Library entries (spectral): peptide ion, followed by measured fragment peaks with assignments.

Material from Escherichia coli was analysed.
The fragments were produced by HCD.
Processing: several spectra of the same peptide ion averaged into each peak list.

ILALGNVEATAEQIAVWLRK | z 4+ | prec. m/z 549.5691
pk 155.082 0.28
pk 157.061 0.19
pk 157.134 0.26
pk 169.134 0.18
pk 173.129 0.15
pk 175.120 0.17
pk 183.149 0.19
pk 197.129 0.15
pk 199.109 0.19
pk 199.181 0.60 (a2)
pk 201.123 0.21
pk 211.145 0.16
pk 215.139 0.25
pk 217.135 0.18
pk 226.119 0.75 (int. ATA-18)
pk 227.103 0.14
pk 227.176 0.41 (b2)
pk 228.105 0.16
pk 229.118 0.24
pk 229.155 1.00
pk 230.115 0.18
pk 233.129 0.12
pk 244.130 0.16 (int. ATA)
pk 254.150 0.15
pk 256.129 0.15
pk 258.109 0.22
pk 284.125 0.42
pk 285.157 0.15 (int. LGN)
pk 298.212 0.31 (b3)
pk 303.214 0.15 (y2)
pk 329.147 0.18 (int. AEQ)
pk 344.181 0.15
pk 345.185 0.37
pk 347.198 0.15
pk 397.210 0.33
pk 416.298 0.15 (y3)
pk 452.250 0.18
pk 470.240 0.26
pk 471.238 0.36
pk 473.234 0.19
pk 496.279 0.36
pk 565.331 0.20 (b6-17)
pk 571.837 0.21 (y9^2)
pk 582.364 0.27 (b6)
pk 589.312 0.16
pk 602.379 0.61 (y4)
pk 607.359 0.31 (y10^2)
pk 625.321 0.29
pk 630.396 0.18
pk 657.881 0.31 (y11^2)
pk 661.334 0.14
pk 684.392 0.14 (y12-18^2)
pk 693.400 0.46 (y12^2)
pk 694.347 0.43
pk 699.342 0.14
pk 701.446 0.40 (y5)
pk 712.352 0.26
pk 749.416 0.17
pk 757.918 0.26 (y13^2)
pk 772.486 0.98 (y6)
pk 843.462 0.22
pk 885.567 0.46 (y7)
pk 1013.625 0.34 (y8)
pk 1142.669 0.31 (y9)
Confidence in the match: 0.99

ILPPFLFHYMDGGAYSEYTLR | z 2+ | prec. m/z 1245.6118
pk 110.072 0.10 (imm H)
pk 120.081 0.24 (imm F)
pk 124.053 0.03
pk 125.885 0.04
pk 126.055 0.05
pk 129.102 0.04
pk 136.076 0.09 (imm Y)
pk 158.093 0.02 (y1-17)
pk 175.119 0.19 (y1)
pk 195.113 0.07 (int. PP)
pk 199.180 0.18 (a2)
pk 211.144 0.03 (int. LP)
pk 217.134 0.09 (int. PF-28)
pk 227.176 0.15 (b2)
pk 228.135 0.02
pk 245.129 0.12 (int. PF)
pk 285.134 0.08 (int. FH)
pk 288.203 0.03 (y2)
pk 342.181 0.29 (int. PPF)
pk 358.212 0.12 (int. PFL)
pk 359.210 0.06 (int. PFL M+1)
pk 389.251 0.04 (y3)
pk 398.218 0.05 (int. LFH)
pk 427.271 0.21
pk 448.197 0.07 (int. FHY)
pk 456.270 0.12
pk 505.280 0.04 (int. PFLF)
pk 552.315 0.14 (y4)
pk 568.350 0.05 (b5)
pk 574.341 0.17
pk 602.335 0.24 (int. PPFLF)
pk 642.336 0.06 (int. PFLFH)
pk 711.398 0.10
pk 715.418 0.04
pk 739.393 0.20 (int. PPFLFH)
pk 768.388 0.07 (y6)
pk 787.392 0.04
pk 805.401 0.04 (int. PFLFHY)
pk 828.500 0.03 (b7)
pk 831.864 0.06 (y14^2)
pk 874.456 0.06
pk 902.454 0.11
pk 905.400 0.03 (y15^2)
pk 909.456 0.06
pk 931.453 0.06 (y7)
pk 965.556 0.02 (b8)
pk 1002.482 0.04 (y8)
pk 1033.496 0.04
pk 1035.478 0.05 (y17^2)
pk 1059.507 0.06 (y9)
pk 1084.001 0.12 (y18^2)
pk 1116.532 0.66 (y10)
pk 1123.521 0.09 (y19-18^2)
pk 1132.530 1.00 (y19^2)
pk 1148.524 0.15
pk 1231.561 0.18 (y11)
pk 1362.600 0.31 (y12)
pk 1525.664 0.37 (y13)
pk 1662.725 0.32 (y14)
pk 1665.704 0.03
pk 1809.791 0.17 (y15)
pk 1922.854 0.05
pk 2069.905 0.04
pk 2166.968 0.07
Confidence in the match: 0.99

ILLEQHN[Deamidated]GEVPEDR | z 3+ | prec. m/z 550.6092
pk 115.087 0.14
pk 116.071 0.13
pk 120.081 0.52
pk 129.066 0.12
pk 129.102 0.50
pk 130.086 0.19
pk 136.061 0.13
pk 136.076 0.33
pk 143.081 0.08
pk 143.118 0.10
pk 147.113 0.26
pk 156.077 0.17
pk 158.092 0.18 (y1-17)
pk 169.097 0.11
pk 175.119 0.92 (y1)
pk 178.133 0.08
pk 185.165 0.10
pk 186.124 0.07
pk 187.108 0.11
pk 197.128 0.07 (int. VP)
pk 199.180 1.00 (a2)
pk 201.123 0.15
pk 204.134 0.09
pk 205.097 0.07
pk 207.112 0.10
pk 215.139 0.20 (int. LE-28)
pk 217.134 0.29
pk 220.119 0.09
pk 221.104 0.14
pk 227.102 0.10 (int. PE)
pk 227.175 0.40 (b2)
pk 235.107 0.08
pk 240.097 0.09
pk 243.133 0.11 (int. LE)
pk 245.128 0.35
pk 248.114 0.08
pk 249.098 0.16
pk 253.093 0.13 (int. HN[Deamidated])
pk 258.145 0.10
pk 290.145 0.38 (y2)
pk 302.098 0.07 (int. N[Deamidated]GE)
pk 342.128 0.07 (int. PED)
pk 371.192 0.07 (int. LEQ)
pk 388.218 0.17
pk 419.188 0.08 (y3)
pk 436.230 0.14
pk 499.214 0.20 (y4-17)
pk 516.241 0.56 (y4)
pk 518.229 0.08 (y9-18^2)
pk 527.232 0.21 (y9^2)
pk 534.229 0.07
pk 582.257 0.12 (y10-18^2)
pk 582.753 0.13 (y10-17^2)
pk 615.308 0.19 (y5)
pk 712.326 0.16 (y12^2)
pk 768.868 0.08 (y13^2)
pk 801.372 0.44 (y7)
pk 802.388 0.17 (y7 M+1)
pk 809.342 0.07
pk 873.453 0.22
pk 898.386 0.07 (y8-18)
pk 899.379 0.08 (y8-17)
pk 916.399 0.47 (y8)
pk 1053.458 0.14 (y9)
Confidence in the match: 0.99